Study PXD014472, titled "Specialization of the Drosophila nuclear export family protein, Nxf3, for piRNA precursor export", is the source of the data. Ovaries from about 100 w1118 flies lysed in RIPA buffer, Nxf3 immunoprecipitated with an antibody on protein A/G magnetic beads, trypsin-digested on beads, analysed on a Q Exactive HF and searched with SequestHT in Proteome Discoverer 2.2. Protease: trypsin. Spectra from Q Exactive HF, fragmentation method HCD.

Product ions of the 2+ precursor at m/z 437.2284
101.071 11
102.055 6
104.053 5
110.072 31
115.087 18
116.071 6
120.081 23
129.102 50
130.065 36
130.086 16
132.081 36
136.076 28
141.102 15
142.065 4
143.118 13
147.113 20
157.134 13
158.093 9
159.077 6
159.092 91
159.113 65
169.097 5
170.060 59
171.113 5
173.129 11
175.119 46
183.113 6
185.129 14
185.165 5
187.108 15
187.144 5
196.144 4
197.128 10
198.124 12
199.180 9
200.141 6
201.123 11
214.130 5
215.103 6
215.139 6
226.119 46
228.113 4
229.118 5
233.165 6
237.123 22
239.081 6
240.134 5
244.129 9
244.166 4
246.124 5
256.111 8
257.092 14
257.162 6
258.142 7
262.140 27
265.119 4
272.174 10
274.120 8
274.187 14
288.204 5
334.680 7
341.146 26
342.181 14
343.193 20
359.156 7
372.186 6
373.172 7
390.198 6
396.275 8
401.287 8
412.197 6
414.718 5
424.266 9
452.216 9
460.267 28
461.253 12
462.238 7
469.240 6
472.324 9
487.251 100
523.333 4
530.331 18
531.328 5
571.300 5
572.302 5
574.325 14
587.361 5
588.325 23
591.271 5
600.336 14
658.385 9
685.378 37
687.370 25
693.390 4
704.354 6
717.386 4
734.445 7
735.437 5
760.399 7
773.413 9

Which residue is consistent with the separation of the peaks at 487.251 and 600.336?
gap=113.085; residue=leucine or isoleucine (L/I); residue mass=113.084

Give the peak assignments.
147.113 y1 +K, 262.140 y2 +D, 390.198 y3 +Q, 487.251 y4 +P, 244.129 y4++, 600.336 y5 +L, 687.370 y6 +S, 274.120 b2 +WS, 129.102 y1-H2O, 130.086 y1-NH3, 372.186 y3-H2O, 373.172 y3-NH3, 469.240 y4-H2O, 256.111 b2-H2O, 246.124 a2, 341.146 PQD internal, 101.071 imm Q, 159.092 imm W

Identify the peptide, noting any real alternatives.
WSLPQDK - confident

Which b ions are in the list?
b2.

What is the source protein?
Jabba, isoform C (Jabba, B7YZK5), residues 71 to 77 (other genes whose proteins hold it: 1).

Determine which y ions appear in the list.
y1, y2, y3, y4, y5 and y6.

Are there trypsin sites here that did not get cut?
There are none.